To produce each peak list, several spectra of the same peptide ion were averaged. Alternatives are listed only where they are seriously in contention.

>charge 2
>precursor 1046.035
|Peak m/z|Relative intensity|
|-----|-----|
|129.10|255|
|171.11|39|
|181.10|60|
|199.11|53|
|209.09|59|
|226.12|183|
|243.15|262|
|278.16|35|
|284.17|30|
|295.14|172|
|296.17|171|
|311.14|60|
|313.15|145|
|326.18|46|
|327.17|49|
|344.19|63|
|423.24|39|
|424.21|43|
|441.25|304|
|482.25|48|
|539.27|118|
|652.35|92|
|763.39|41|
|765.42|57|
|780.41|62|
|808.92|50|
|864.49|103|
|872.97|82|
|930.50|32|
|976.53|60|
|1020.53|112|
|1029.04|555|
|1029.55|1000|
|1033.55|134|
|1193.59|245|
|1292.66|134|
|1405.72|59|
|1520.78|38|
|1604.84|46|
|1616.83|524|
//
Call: PTNKPNLVC(cam)GPVQICWHK (90%)
Chemical formula: C93H147N27O24S2 | Bonds covered: 7 of 17 | Order not fixed by the main ion series: P1-T2, P5-L7, C9-Q13, I14-W16, H17-K18
Peak labels: 284.17 [y2], 199.11 [b2], 313.15 [b3], 441.25 [b4], 765.42 [b7], 864.49 [b8], 1405.72 [b13], 129.10 [y1-H2O], 181.10 [b2-H2O], 295.14 [b3-H2O], 423.24 [b4-H2O], 171.11 [a2], 326.18 [TNK-H2O internal], 344.19 [TNK internal]

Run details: Source organism: Escherichia coli. Fragment ions were generated by HCD.